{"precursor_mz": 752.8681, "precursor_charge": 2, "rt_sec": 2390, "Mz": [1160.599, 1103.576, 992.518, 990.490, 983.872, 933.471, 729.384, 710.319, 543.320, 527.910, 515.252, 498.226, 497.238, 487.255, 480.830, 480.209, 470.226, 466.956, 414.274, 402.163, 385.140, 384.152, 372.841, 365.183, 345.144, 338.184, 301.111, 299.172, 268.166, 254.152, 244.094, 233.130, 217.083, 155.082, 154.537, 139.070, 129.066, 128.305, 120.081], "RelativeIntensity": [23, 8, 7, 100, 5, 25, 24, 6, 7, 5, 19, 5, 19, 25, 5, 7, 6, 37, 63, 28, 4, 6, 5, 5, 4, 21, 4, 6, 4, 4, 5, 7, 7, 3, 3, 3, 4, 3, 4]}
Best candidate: TDQGIGGFGEEPGIK
ID confidence: 99%
Close rivals: n/a
Calculated mass: 1503.7205 Da
Precursor mass error: +0.7 ppm
Matched intensity: 74%
Cleavages seen: 8 of 14
Protein match: Immediate early response 3-interacting protein 1 (IER3IP1, Q9Y5U9)
Protein's organism: Homo sapiens
Measured neutral mass: 1503.722 Da
Residues the ladder does not order: T1-D2, G7-F8, G9-E10, P12-K15
Peak assignments: 990.490 [y_10], 414.274 [y_4], 402.163 [b_4], 933.471 [y_9], 487.255 [a_5], 729.384 [y_7], 1160.599 [y_12], 515.252 [b_5], 497.238 [b_5-H2O], 1103.576 [y_11], 543.320 [y_5], 217.083 [b_2], 384.152 [b_4-H2O], 299.172 [internal QGI], 244.094 [internal DQ], 498.226 [b_5-NH3], 345.144 [b_3], 120.081 [immonium F], 385.140 [b_4-NH3], 268.166 [internal PGI], 155.082 [internal PG]

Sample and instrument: Organism: Homo sapiens. Tandem mass spectra were obtained by HCD.